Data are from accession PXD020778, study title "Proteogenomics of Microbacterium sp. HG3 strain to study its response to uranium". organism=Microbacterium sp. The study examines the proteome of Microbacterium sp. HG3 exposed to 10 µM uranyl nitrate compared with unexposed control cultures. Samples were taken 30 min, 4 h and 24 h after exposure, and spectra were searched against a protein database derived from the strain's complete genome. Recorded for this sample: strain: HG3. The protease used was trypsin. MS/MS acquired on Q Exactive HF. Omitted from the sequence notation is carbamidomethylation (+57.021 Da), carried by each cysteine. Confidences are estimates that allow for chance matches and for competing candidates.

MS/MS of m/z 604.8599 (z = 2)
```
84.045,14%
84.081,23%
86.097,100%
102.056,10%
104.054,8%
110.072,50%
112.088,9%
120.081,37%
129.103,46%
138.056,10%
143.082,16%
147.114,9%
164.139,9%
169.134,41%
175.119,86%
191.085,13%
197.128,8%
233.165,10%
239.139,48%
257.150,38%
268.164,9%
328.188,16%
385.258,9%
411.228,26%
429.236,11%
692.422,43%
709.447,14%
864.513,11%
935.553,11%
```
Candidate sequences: {"(ac)-TLATAPARPLR": 0.99}
Modifications: acetylation on the N-terminus
Elemental formula: C53H93N17O15
Monoisotopic mass: 1207.7037 Da
Explained intensity: 57%
Measured neutral mass: 1207.705 Da
Stretches of unproven order: T1-L2, P6-R8, P9-L10
What each peak is: Imm-L/I 86.097; y1 175.119; b2-H2O 239.139; y6-NH3 692.422; b2 257.150; b4-H2O 411.228; b3 328.188; y6 709.447; b4 429.236; y9-NH3 935.553; y8-NH3 864.513; y3 385.258; Imm-R-NH3 112.088